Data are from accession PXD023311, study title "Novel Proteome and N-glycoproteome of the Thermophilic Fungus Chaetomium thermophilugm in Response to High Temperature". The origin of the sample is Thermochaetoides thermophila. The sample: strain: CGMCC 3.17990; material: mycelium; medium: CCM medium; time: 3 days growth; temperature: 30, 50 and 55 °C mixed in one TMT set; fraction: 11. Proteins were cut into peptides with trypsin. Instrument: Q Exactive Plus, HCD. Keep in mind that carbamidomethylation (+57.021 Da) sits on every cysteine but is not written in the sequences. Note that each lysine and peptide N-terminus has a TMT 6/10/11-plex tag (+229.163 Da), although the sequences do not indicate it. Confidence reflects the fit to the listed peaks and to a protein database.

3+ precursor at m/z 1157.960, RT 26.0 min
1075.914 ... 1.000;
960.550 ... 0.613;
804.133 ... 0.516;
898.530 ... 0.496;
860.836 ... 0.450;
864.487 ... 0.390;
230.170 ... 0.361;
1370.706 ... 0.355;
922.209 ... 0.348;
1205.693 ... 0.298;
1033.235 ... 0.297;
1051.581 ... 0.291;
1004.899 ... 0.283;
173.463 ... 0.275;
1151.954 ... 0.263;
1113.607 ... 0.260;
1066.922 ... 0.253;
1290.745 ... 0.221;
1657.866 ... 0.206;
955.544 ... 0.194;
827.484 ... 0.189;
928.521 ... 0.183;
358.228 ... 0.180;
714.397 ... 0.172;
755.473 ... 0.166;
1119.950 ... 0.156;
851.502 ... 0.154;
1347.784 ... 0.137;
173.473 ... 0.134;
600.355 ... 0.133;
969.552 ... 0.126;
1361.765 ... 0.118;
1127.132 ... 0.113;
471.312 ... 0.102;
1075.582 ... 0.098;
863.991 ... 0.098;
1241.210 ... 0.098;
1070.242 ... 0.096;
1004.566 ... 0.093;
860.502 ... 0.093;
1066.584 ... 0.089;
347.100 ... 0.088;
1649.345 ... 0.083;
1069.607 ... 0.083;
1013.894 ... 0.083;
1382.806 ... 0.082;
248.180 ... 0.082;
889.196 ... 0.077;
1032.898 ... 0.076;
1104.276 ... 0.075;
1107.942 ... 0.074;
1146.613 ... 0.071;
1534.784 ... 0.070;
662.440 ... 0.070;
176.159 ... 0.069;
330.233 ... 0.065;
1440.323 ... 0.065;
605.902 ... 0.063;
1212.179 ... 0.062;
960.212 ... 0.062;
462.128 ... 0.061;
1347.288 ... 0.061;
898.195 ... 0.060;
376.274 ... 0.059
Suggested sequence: QIENLQTQADKPIKDAVIADCGELD
Confidence: 99%
Mods: only the fixed ones; Calculated monoisotopic mass: 3470.8535 Da; Explained intensity: 39%; Protein match: peptidylprolyl isomerase (CTHT_0046150, G0S9J9); Location: 162-186; Taxon: Chaetomium thermophilum; Measured neutral mass: 3470.858 Da; Termini: one end was not made by the enzyme
Annotation: {"1051.58": "y15²⁺", "358.23": "b1", "471.31": "b2", "600.36": "b3", "714.40": "b4", "827.48": "b5", "955.54": "b6", "1370.71": "b10", "864.49": "b11²⁺", "969.55": "b13²⁺", "1205.69": "b15²⁺", "1241.21": "b16²⁺", "1290.75": "b17²⁺", "1347.29": "b18²⁺", "1382.81": "b19²⁺", "1440.32": "b20²⁺", "960.55": "b13-H2O²⁺", "330.23": "a1", "1151.95": "prec-H2O³⁺", "347.10": "internal ADC", "462.13": "internal DCGE", "230.17": "intact tag", "1347.78": "b18²⁺ 13C"}